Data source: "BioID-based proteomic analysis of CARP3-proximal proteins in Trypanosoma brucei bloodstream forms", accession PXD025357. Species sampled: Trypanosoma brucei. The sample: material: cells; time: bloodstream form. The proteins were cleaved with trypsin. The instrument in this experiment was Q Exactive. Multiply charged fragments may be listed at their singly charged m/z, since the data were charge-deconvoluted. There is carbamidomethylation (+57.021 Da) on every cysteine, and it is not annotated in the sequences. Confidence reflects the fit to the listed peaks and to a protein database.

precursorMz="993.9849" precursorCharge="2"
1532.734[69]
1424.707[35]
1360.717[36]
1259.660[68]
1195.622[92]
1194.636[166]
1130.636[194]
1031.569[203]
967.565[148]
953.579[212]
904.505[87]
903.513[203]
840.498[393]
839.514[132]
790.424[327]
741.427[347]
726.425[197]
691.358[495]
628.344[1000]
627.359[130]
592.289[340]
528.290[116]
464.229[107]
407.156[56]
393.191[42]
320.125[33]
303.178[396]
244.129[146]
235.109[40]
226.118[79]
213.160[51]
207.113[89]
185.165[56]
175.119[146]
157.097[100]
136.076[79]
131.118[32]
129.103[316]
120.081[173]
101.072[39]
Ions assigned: y1 = 175.12, y3 = 393.19, y4 = 464.23, y5 = 592.29, y6 = 691.36, y7 = 790.42, y8 = 903.51, y9 = 1031.57, y10 = 1194.64, y12 = 1424.71, b2 = 157.10, b3 = 244.13, y5-CH4SO = 528.29, y6-CH4SO = 627.36, y7-CH4SO = 726.43, y8-CH4SO = 839.51, y9-CH4SO = 967.57, y10-CH4SO = 1130.64, y12-CH4SO = 1360.72, b3-H2O = 226.12, a2 = 129.10, LV-CO internal = 185.17, SF-CO internal = 207.11, LV internal = 213.16, SF internal = 235.11, FGD internal = 320.13, SFGD internal = 407.16, Q immonium = 101.07, F immonium = 120.08, Y immonium = 136.08
Call: GVSFGDTEYQLVVQAM(+15.99)AR
Match confidence: 0.99
Not ruled out: -
PTMs: oxidation on M16; Formula: C86H135N23O29S; Precursor mass error: +1.8 ppm; Share of listed intensity explained: 61%; Backbone bonds with an ion: 12 of 17; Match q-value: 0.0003